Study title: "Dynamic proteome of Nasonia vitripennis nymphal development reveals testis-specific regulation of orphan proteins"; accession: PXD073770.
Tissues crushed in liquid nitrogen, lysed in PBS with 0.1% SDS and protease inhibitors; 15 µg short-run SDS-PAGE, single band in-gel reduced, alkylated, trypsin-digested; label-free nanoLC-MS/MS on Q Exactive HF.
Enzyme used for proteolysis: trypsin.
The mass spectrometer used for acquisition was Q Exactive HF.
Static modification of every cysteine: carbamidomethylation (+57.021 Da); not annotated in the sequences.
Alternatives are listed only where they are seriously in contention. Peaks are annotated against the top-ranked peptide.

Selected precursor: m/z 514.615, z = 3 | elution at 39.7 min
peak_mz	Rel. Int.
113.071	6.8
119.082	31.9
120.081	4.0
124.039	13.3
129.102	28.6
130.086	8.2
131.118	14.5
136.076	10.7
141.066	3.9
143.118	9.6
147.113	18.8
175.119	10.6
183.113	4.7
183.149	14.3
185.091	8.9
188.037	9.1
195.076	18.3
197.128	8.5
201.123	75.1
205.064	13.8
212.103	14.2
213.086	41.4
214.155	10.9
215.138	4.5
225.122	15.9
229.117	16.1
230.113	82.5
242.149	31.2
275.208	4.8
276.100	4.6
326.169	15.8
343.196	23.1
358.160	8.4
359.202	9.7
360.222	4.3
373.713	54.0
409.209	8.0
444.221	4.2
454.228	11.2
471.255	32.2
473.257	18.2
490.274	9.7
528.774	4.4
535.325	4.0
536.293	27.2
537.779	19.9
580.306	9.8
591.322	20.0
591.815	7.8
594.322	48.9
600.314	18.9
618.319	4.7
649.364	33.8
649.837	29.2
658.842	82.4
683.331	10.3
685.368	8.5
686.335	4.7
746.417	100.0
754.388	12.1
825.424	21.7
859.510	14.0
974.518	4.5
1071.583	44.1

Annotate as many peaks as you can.
147.113 is y1; 275.208 is y2; 535.325 is y4; 649.364 is y6; 746.417 is y7; 373.713 is y7++; 859.510 is y8; 974.518 is y9; 1071.583 is y10; 536.293 is y10++; 600.314 is y11++; 230.113 is b2; 343.196 is b3; 471.255 is b4; 683.331 is b6; 129.102 is y1-H2O; 130.086 is y1-NH3; 591.322 is y11-H2O++; 591.815 is y11-NH3++; 212.103 is b2-H2O; 213.086 is b2-NH3; 326.169 is b3-NH3; 454.228 is b4-NH3; 201.123 is DL-CO internal; 214.155 is QL-CO internal; 229.117 is DL internal; 242.149 is QL internal; 136.076 is Y immonium

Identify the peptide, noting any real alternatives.
TQLQPDLPGGPYKK, 99%

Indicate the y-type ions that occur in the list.
y1, y2, y4, y6, y7, y8, y9, y10 and y11.

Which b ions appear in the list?
b2, b3, b4 and b6.

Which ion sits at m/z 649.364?
m/z 649.364 is identified as y6, representing the last 6 residues (GGPYKK), charge 1+.